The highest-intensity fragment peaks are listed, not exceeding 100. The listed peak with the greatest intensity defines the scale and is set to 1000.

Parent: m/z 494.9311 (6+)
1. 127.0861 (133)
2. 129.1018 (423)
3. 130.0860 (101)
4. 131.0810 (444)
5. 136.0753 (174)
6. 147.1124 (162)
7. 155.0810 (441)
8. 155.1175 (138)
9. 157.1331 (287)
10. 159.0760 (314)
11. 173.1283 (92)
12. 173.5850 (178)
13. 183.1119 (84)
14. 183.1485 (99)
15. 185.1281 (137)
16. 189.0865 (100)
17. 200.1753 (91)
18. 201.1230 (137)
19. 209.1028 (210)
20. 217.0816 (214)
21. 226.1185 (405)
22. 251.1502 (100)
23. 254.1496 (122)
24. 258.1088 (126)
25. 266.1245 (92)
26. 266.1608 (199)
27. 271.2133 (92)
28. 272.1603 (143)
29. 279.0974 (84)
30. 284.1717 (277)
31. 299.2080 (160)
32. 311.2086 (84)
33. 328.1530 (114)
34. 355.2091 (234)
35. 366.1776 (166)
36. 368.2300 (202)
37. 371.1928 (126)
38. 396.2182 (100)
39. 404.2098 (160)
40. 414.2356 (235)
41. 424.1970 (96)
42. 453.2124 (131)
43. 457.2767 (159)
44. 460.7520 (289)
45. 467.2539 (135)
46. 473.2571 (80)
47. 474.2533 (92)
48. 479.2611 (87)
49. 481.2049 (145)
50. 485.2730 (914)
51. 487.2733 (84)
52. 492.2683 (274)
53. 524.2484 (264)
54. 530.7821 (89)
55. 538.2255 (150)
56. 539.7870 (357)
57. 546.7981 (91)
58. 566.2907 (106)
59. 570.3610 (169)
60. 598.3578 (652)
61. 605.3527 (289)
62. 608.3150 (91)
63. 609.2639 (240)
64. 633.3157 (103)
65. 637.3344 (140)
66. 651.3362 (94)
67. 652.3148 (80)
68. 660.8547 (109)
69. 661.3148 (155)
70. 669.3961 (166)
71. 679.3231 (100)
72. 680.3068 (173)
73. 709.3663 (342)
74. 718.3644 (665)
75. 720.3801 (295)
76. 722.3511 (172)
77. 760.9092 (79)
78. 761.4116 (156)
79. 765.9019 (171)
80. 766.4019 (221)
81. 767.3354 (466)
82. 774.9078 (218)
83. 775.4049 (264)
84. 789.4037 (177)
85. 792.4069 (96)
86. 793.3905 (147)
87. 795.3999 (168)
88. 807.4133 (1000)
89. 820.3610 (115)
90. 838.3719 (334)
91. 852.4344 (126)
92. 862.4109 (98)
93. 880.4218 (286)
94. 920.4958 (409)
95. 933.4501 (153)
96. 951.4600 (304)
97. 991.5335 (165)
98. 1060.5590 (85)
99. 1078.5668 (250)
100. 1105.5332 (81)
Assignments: 147.1124 [y1 +K], 284.1717 [y2 +H], 355.2091 [y3 +A], 492.2683 [y4 +H], 605.3527 [y5 +L], 720.3801 [y6 +D], 807.4133 [y7 +S], 404.2098 [y7^2], 920.4958 [y8 +L], 460.7520 [y8^2], 991.5335 [y9 +A], 1078.5668 [y10 +S], 539.7870 [y10^2], 299.2080 [b3 +KVA], 414.2356 [b4 +D], 485.2730 [b5 +A], 598.3578 [b6 +L], 669.3961 [b7 +A], 546.7981 [b12^2], 660.8547 [b14^2 +LD], 718.3644 [b15^2 +D], 774.9078 [b16^2 +L], 129.1018 [y1-H2O], 130.0860 [y1-NH3], 266.1608 [y2-H2O], 789.4037 [y7-H2O], 1060.5590 [y10-H2O], 530.7821 [y10-H2O^2], 765.9019 [b16-H2O^2], 200.1753 [a2], 271.2133 [a3], 457.2767 [a5], 570.3610 [a6], 127.0861 [PG-CO internal], 131.0810 [AS-CO internal], 155.0810 [PG internal], 157.1331 [AL-CO internal], 159.0760 [AS internal], 173.1283 [LS-CO internal], 183.1119 [LS-H2O internal], 185.1281 [AL internal], 201.1230 [LS internal], 209.1028 [HA internal], 226.1185 [PGA internal], 251.1502 [HL internal], 254.1496 [LAS-H2O internal], 258.1088 [ADA internal], 266.1245 [AGH internal], 272.1603 [LAS internal], 366.1776 [HLD internal], 371.1928 [ADAL internal], 453.2124 [SDLH internal], 481.2049 [HLDD internal], 766.4019 [b16-H2O^2 M+1], 775.4049 [b16^2 M+1]
Possible identities:
1. KVADALASAAGHLDDLPGALSALSDLHAHK (confidence 0.99)
Calculated mass: 2963.5465 Da
Precursor mass error: -1.2 ppm
Protein's organism: Mus musculus

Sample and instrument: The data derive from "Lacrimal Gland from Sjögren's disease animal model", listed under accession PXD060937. Sample organism: Mus musculus. The study compares the lacrimal gland proteome of a mouse model of Sjögren's disease and aqueous-deficient dry eye with wild-type control mice. Lacrimal glands from 38-week-old male NOD-derived NOR/LtJ mice and age- and sex-matched BALB/c controls were analysed by label-free quantitative proteomics. The sample: material: lacrimal gland; strain: BALB/c; health: healthy control; time: 38 weeks of age; extract: urea lysate, S-Trap tryptic digest. Digestion of the proteins employed trypsin. The peptide ions were fragmented by HCD; the mass spectrometer was Orbitrap Fusion ETD.